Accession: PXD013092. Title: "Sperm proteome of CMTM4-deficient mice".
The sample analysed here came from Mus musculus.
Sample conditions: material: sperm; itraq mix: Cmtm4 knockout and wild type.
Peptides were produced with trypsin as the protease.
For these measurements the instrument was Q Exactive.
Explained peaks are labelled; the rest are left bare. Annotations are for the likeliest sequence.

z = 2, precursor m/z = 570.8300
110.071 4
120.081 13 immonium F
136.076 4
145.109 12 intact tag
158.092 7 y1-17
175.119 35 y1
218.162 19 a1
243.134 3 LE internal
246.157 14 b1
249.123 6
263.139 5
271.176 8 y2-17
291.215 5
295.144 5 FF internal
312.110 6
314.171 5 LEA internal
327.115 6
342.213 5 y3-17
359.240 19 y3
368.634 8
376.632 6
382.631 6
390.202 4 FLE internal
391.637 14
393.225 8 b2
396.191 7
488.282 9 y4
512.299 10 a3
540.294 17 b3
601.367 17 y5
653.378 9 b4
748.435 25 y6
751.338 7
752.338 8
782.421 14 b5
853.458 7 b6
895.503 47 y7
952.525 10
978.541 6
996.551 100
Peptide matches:
#1 (itraq4)-TFFLEALR, probability 99%
Elemental formula: C52[13C]3H85N12[15N]O13
Backbone bonds with an ion: 7 of 7
Source protein: Haloacid dehalogenase-like hydrolase domain-containing protein 2 (Hdhd2, Q3UGR5)
Residues: 183-190
Precursor neutral mass: 1139.645 Da